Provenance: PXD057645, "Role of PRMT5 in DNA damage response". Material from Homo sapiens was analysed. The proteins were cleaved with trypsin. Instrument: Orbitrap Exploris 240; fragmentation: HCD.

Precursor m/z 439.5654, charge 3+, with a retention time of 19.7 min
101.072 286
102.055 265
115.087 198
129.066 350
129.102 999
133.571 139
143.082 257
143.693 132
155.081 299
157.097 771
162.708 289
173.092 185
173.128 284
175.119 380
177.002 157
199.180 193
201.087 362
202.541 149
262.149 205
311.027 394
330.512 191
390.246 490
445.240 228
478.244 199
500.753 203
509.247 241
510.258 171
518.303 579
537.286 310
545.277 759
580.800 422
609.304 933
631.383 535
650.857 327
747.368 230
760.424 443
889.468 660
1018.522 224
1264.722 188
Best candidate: VGAAEEELQKSR [0.99]
Modified residues: none
Molecular formula: C54H93N17O21
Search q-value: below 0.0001
Protein: Ribosome-binding protein 1 (RRBP1, Q9P2E9)
Location: 1160-1171
Species: Homo sapiens
Explained peaks:
ion	m/z
y1	175.12
y2	262.15
y3	390.25
y4	518.30
y5	631.38
y6	760.42
y7	889.47
y7²⁺	445.24
y8	1018.52
y9²⁺	545.28
y10²⁺	580.80
y11²⁺	609.30
b2	157.10
y8-H2O²⁺	500.75
a2	129.10
int(AA-CO)	115.09
int(GA)	129.07
int(AA)	143.08
int(AE-CO)	173.09
int(AE)	201.09
imm. Q	101.07
imm. E	102.06